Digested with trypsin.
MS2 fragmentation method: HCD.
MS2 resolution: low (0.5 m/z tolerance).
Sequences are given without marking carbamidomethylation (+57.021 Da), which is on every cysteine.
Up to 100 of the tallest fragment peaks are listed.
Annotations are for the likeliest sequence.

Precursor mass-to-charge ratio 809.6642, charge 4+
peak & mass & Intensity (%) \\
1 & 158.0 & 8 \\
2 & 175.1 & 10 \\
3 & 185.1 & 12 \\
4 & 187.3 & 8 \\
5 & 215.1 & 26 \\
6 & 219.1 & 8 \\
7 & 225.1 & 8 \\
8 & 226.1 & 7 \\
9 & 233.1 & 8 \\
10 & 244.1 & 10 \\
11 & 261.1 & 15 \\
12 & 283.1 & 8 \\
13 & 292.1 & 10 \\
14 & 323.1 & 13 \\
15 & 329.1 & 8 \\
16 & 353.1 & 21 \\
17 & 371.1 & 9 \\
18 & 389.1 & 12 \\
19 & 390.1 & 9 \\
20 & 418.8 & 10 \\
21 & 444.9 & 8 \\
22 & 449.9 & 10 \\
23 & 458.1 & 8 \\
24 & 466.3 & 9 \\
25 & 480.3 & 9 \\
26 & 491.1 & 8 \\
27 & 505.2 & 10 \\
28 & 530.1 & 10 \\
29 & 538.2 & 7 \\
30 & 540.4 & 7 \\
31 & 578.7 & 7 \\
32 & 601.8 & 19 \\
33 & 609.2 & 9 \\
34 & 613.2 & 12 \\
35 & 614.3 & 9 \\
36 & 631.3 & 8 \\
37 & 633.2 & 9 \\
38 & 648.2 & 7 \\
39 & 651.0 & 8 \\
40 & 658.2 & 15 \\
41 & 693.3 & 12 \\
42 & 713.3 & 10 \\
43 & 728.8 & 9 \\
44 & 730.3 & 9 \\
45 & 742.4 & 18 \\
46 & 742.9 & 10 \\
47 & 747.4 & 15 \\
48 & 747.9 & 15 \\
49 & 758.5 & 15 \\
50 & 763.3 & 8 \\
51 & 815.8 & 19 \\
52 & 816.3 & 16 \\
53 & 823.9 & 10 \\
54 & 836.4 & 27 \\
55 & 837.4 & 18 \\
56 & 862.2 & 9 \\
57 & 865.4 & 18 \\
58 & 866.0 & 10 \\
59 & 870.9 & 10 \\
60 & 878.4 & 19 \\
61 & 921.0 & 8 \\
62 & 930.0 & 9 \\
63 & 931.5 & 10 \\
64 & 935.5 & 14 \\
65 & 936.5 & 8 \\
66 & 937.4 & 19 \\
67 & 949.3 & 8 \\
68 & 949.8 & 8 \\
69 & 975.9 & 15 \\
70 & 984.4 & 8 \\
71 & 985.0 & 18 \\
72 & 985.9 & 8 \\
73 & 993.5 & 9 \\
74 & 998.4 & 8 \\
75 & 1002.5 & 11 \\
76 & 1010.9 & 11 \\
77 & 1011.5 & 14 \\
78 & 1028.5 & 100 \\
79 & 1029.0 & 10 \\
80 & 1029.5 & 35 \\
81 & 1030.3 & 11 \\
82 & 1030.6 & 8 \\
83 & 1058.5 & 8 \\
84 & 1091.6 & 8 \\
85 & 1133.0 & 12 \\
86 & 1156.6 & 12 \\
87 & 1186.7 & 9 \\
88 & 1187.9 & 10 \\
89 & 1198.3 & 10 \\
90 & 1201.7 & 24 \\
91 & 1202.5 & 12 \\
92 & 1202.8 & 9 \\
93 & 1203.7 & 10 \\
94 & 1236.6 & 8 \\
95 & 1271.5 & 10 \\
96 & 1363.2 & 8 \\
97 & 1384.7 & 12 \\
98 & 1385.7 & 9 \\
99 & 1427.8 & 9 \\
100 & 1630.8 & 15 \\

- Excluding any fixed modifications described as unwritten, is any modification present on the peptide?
  The answer is no.

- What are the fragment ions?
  {"158.0": "y1-17", "175.1": "y1", "215.1": "a2", "225.1": "b2-18", "353.1": "b3-18", "371.1": "b3", "466.3": "y7^2", "530.1": "y4", "578.7": "y9^2", "631.3": "b5", "658.2": "y5", "713.3": "b6-17", "730.3": "b6", "742.4": "y12^2", "815.8": "y13^2", "865.4": "y14^2", "931.5": "y7", "1010.9": "y16^2", "1028.5": "y8", "1133.0": "y18^2", "1156.6": "y9", "1384.7": "y11", "1385.7": "y11 isotope", "1630.8": "y13"}

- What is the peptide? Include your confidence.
  ELQFLVLENEYQVFVNNKPICQFAHR 0.99

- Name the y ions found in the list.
  y1, y4, y5, y7, y8, y9, y11, y12, y13, y14, y16 and y18.